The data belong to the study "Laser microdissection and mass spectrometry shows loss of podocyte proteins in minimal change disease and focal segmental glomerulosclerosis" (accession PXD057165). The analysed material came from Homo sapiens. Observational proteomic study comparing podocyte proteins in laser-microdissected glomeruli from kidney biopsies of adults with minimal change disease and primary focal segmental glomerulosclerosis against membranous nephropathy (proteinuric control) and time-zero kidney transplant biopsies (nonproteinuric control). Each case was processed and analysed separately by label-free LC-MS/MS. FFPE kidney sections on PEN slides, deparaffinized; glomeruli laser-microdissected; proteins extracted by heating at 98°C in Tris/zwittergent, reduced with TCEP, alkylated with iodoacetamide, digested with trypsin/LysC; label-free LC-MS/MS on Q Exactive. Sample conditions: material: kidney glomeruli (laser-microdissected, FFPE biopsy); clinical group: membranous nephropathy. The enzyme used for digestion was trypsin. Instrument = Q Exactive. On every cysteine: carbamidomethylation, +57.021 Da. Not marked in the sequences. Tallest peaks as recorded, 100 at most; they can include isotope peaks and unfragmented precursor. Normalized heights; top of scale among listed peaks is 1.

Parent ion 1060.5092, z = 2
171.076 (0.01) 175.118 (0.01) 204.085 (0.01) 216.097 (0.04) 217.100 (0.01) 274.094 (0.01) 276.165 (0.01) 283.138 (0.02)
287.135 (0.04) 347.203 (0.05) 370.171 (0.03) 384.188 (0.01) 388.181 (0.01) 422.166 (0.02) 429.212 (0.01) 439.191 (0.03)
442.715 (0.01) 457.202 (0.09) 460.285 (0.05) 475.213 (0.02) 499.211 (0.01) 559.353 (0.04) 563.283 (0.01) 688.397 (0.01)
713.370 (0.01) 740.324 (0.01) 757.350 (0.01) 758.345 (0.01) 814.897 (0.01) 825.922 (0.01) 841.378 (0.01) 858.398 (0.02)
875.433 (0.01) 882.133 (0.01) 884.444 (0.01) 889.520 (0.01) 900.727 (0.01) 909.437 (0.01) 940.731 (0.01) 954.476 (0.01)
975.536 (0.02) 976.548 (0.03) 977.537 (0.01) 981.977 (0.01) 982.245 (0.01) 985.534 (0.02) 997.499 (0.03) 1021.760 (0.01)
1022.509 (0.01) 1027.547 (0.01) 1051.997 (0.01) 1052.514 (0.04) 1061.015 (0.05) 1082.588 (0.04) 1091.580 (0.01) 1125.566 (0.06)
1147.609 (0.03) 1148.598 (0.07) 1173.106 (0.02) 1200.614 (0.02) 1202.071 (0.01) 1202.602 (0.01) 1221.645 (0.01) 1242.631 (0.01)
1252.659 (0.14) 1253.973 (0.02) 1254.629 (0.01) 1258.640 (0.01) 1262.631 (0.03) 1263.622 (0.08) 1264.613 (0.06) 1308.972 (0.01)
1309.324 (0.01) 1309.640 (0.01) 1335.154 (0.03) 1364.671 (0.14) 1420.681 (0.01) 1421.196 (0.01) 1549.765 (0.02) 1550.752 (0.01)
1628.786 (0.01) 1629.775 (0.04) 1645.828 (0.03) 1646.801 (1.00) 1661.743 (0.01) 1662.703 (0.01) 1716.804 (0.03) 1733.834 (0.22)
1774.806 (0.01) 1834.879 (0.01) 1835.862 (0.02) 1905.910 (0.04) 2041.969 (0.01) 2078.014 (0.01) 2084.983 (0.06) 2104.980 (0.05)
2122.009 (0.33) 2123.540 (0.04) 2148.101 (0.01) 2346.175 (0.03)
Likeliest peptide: SQATSPGQTN[Deamidated]GDSSLEVLATR
Reliability: about even
Competing matches: none in contention
Precursor neutral mass: 2119.004 Da
Fragment ions:
457.202 b5-H2O+
460.285 y4+
347.203 y3+
287.135 b3+
559.353 y5+
216.097 b2+
1262.631 y12+
1147.609 y11+
370.171 b4-H2O+
475.213 b5+
858.398 b9+
975.536 y9+
276.165 y2+
688.397 y6+
388.181 b4+
175.118 y1+
841.378 b9-NH3+
217.100 b2+ M+1
814.897 y16-NH3++
740.324 b8-NH3+
1628.786 y16-NH3+
1051.997 prec-NH3++
757.350 b8+